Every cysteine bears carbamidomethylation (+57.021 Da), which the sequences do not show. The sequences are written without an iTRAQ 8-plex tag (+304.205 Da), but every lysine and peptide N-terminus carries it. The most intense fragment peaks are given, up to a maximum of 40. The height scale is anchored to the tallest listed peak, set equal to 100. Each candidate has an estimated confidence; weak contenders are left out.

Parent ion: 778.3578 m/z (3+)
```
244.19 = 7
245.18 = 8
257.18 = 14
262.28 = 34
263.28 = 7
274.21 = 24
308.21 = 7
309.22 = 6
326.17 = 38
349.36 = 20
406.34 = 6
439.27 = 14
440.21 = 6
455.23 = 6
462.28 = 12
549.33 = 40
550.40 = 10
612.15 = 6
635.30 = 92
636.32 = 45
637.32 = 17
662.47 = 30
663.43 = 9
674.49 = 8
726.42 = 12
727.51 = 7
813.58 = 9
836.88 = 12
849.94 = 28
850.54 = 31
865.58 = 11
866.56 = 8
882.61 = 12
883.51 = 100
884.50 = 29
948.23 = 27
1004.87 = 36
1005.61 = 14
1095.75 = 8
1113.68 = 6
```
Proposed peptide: AEETSTM(+15.99)EEDRVPVICM(+15.99) (0.90)
Calculated monoisotopic mass: 2332.0540 Da
Error: -1.0 ppm
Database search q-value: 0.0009
From protein: Repressor of RNA polymerase III transcription MAF1 homolog (Maf1, Q5XIH0)
Residues: 244-260
Precursor neutral mass: 2332.052 Da
Stretches of unproven order: A1-E3, T4-T6, M7-E9, D10-V12, P13-V14, C16-M17
Explained peaks:
308.21	y2-H2O
326.17	y2
439.27	y3
440.21	y3 13C
462.28	b6^2+
635.30	y5
636.32	y5 13C
849.94	b12^2+
850.54	y14^2+
948.23	b14^2+
1004.87	b15^2+
1005.61	y8

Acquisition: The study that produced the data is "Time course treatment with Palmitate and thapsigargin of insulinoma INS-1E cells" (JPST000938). The sample originates from Rattus rattus. Experimental condition: material: INS-1E insulinoma cells; strain: INS-1E. The peptides result from digestion with trypsin. Precursors were fragmented using CID; instrument: LTQ Orbitrap Velos. Low-resolution MS/MS; allow 0.5 m/z on fragment masses.